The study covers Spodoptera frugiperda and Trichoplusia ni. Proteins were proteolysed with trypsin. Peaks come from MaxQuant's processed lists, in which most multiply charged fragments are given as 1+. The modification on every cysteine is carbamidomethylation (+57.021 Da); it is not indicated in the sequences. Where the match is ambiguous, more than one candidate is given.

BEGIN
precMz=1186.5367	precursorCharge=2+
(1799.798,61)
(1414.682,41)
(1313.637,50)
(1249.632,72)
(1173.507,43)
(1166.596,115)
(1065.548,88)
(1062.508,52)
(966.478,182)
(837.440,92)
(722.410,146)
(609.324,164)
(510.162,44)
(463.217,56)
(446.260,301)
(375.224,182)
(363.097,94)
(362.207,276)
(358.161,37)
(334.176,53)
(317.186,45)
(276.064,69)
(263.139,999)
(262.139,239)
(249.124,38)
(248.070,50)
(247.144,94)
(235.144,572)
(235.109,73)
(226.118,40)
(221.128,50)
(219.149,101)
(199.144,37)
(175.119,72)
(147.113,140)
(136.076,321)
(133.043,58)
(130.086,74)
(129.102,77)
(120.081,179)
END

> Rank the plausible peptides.
YVVFSCDSTM(ox)TVEDLYALDK
ID confidence: 99%

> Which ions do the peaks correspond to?
120.081: Imm-F; 129.102: y1-H2O; 130.086: y1-NH3; 133.043: Imm-C(cam); 136.076: Imm-Y; 147.113: y1; 199.144: int(VV); 219.149: int(VF-CO); 235.109: int(FS); 235.144: a2; 247.144: int(VF); 248.070: int(SC); 262.139: y2; 263.139: b2; 276.064: int(CD); 334.176: int(VFS); 358.161: int(EDL); 362.207: b3; 363.097: int(SCD); 375.224: y3; 446.260: y4; 463.217: int(DLYA); 510.162: int(FSCD); 609.324: y5; 722.410: y6; 837.440: y7; 966.478: y8; 1065.548: y9; 1166.596: y10; 1249.632: y11-CH4SO; 1313.637: y11; 1414.682: y12; 1799.798: y16-CH4SO

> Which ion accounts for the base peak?
The m/z 263.139 peak is b2, meaning the first 2 residues (YV), charge 1+.